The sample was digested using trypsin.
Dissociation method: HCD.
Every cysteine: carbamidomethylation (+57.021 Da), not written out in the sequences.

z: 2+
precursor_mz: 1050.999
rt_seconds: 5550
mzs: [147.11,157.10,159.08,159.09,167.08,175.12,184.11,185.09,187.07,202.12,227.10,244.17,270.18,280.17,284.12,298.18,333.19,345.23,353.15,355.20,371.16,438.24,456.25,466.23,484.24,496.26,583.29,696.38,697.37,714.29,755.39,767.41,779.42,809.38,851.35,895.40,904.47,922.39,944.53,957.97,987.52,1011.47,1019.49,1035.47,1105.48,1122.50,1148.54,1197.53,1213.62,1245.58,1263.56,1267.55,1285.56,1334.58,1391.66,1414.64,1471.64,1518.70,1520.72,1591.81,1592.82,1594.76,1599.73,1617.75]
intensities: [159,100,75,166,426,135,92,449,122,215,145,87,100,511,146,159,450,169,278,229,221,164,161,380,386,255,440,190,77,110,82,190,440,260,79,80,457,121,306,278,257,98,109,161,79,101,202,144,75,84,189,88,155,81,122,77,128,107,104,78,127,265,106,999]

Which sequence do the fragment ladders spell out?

The precursor has m/z 1050.999 and charge 2+, which gives a neutral mass of 2099.983 Da.

y ladder, read from the C-terminal end, beginning with water plus a proton (19.018):
y1 147.11: +128.09 = K
y2 333.19: +186.08 = W
y3 496.26: +163.07 = Y
y4 583.29: +87.03 = S
y6 767.41: +184.12 = possibly A + L/I (order not shown)
y7 904.47: +137.06 = H
y8 1019.49: +115.02 = D
y9 1148.54: +129.05 = E
y10 1263.56: +115.02 = D
y11 1391.66: +128.10 = K
y13 1617.75: +226.09 = possibly E + P (order not shown)
From the end of the y ladder to the whole peptide (MH+): 483.24 = a gap, left open

b ions, from the N-terminus, starting at a proton (1.007):
b? 187.07: +186.06 = possibly W, or A + D, or E + G (order not shown)
b? 284.12: +97.05 = P
b? 371.16: +87.04 = S
b? 484.24: +113.08 = L/I
b? 1197.53: +713.29 = a gap, left open
b? 1334.58: +137.05 = H
b? 1518.70: +184.12 = possibly A + L/I (order not shown)

From these steps alone: [186.06 Da]PSL[226.09 Da]KDEDH[184.12 Da]SYWK. Mass does not tell L from I, so L stands for either.

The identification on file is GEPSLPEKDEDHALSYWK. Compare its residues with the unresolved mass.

Gap 186.06 -> GE (186.064)
Gap 226.09 -> PE (226.095)
Gap 184.12 -> AL (184.121)
The peptide's calculated mass is 2099.980 Da.

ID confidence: confident, 99%
Ion assignments: 147.11 -> y1, 333.19 -> y2, 496.26 -> y3, 583.29 -> y4, 767.41 -> y6, 904.47 -> y7, 1019.49 -> y8, 1148.54 -> y9, 1263.56 -> y10, 1391.66 -> y11, 1617.75 -> y13, 809.38 -> y13(2+), 957.97 -> y16(2+), 187.07 -> b2, 284.12 -> b3, 371.16 -> b4, 484.24 -> b5, 1197.53 -> b11, 1334.58 -> b12, 1518.70 -> b14, 353.15 -> b4-H2O, 466.23 -> b5-H2O, 159.08 -> a2, 456.25 -> a5, 157.10 -> int(PS-CO), 167.08 -> int(PS-H2O), 185.09 -> int(PS), 227.10 -> int(EP), 355.20 -> int(PEK), 714.29 -> int(PEKDED), 159.09 -> Imm-W